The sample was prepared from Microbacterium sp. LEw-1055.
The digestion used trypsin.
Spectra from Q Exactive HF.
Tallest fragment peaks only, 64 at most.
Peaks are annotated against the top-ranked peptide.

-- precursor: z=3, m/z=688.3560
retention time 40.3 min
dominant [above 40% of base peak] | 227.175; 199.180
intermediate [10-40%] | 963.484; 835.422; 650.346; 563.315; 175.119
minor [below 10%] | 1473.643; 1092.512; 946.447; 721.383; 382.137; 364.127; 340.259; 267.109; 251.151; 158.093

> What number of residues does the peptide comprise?
It contains 18 residues.

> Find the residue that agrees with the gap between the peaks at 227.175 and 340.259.
gap=113.084; residue=leucine or isoleucine (L/I); residue mass=113.084

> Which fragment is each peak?
175.12  y1 +R
563.32  y5
650.35  y6 +S
721.38  y7 +A
835.42  y8 +N
963.48  y9 +Q
1473.64  y13
227.18  b2 +LL
340.26  b3 +I
158.09  y1-NH3
199.18  a2
251.15  int LH
267.11  int HE
364.13  int HED-H2O
382.14  int HED

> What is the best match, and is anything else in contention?
LLILHEDHEQNASTSTVR (99%)

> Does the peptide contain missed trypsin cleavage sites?
Missed cleavages: none.